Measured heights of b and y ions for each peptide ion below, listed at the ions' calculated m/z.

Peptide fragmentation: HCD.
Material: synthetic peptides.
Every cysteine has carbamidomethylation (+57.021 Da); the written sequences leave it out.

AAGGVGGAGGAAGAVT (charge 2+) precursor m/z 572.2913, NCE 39
120.066:1.00 <y(1)>
143.081:0.35 <b(2)>
200.103:0.29 <b(3)>
219.134:0.64 <y(2)>
257.124:0.64 <b(4)>
356.193:0.28 <b(5)>
413.214:0.11 <b(6)>
470.236:0.23 <b(7)>
541.273:0.17 <b(8)>
598.294:0.14 <b(9)>
655.316:0.51 <b(10)>
726.353:0.83 <b(11)>
797.390:0.11 <b(12)>
854.411:0.45 <b(13)>
925.449:0.11 <b(14)>

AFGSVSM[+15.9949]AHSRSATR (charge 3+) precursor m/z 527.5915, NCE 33
175.119:0.04 <y(1)>
219.113:0.15 <b(2)>
276.134:0.03 <b(3)>
339.188:0.01 <y(6)^2+>
363.166:0.01 <b(4)>
407.718:0.01 <y(7)^2+>
434.236:0.01 <y(4)>
443.236:0.02 <y(8)^2+>
516.754:0.04 <y(9)^2+>
560.270:0.30 <y(10)^2+>
609.804:0.14 <y(11)^2+>
653.320:0.18 <y(12)^2+>
681.831:1.00 <y(13)^2+>
755.365:0.06 <y(14)^2+>

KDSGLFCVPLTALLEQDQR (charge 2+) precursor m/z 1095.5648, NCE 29
175.119:0.05 <y(1)>
244.129:0.10 <b(2)>
303.178:0.54 <y(2)>
331.161:0.05 <b(3)>
388.183:0.02 <b(4)>
418.204:0.03 <y(3)>
501.267:0.20 <b(5)>
546.263:0.13 <y(4)>
648.335:0.20 <b(6)>
675.306:0.12 <y(5)>
788.390:0.10 <y(6)>
808.366:0.20 <b(7)>
901.474:0.10 <y(7)>
907.434:0.67 <b(8)>
972.511:0.12 <y(8)>
974.004:0.02 <y(17)^2+>
1004.487:0.01 <b(9)>
1031.517:0.01 <y(18)^2+>
1073.559:0.13 <y(9)>
1117.571:0.04 <b(10)>
1186.643:0.03 <y(10)>
1218.619:0.03 <b(11)>
1283.695:1.00 <y(11)>
1289.656:0.02 <b(12)>
1382.764:0.09 <y(12)>
1402.740:0.02 <b(13)>
1542.794:0.03 <y(13)>

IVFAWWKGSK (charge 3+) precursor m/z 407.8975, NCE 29
147.113:0.10 <y(1)>
213.160:0.26 <b(2)>
234.145:0.05 <y(2)>
291.166:0.36 <y(3)>
396.214:0.38 <y(6)^2+>
419.261:0.48 <y(4)>
431.732:0.39 <y(7)^2+>
505.266:0.49 <y(8)^2+>
554.801:0.09 <y(9)^2+>
605.341:0.91 <y(5)>
791.420:1.00 <y(6)>
862.457:0.87 <y(7)>
1009.525:0.13 <y(8)>

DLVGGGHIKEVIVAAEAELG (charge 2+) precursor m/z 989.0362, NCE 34
189.123:0.23 <y(2)>
229.118:1.00 <b(2)>
318.166:0.03 <y(3)>
328.187:0.33 <b(3)>
385.208:0.11 <b(4)>
389.203:0.04 <y(4)>
442.230:0.09 <b(5)>
499.251:0.04 <b(6)>
503.769:0.10 <b(10)^2+>
609.846:0.30 <b(12)^2+>
636.310:0.27 <b(7)>
659.380:0.26 <b(13)^2+>
694.898:0.40 <b(14)^2+>
730.417:0.34 <b(15)^2+>
749.394:0.33 <b(8)>
794.938:0.39 <b(16)^2+>
830.457:0.23 <b(17)^2+>
877.489:0.16 <b(9)>
894.978:0.06 <b(18)^2+>
1006.532:0.17 <b(10)>
1105.600:0.39 <b(11)>
1218.684:0.29 <b(12)>
1317.753:0.20 <b(13)>
1388.790:0.10 <b(14)>
1459.827:0.06 <b(15)>

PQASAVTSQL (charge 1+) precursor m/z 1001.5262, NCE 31
226.119:0.91 <b(2)>
297.156:1.00 <b(3)>
347.193:0.07 <y(3)>
384.188:0.49 <b(4)>
448.240:0.08 <y(4)>
455.225:0.96 <b(5)>
554.293:0.96 <b(6)>
655.341:0.26 <b(7)>
742.373:0.23 <b(8)>
870.432:0.18 <b(9)>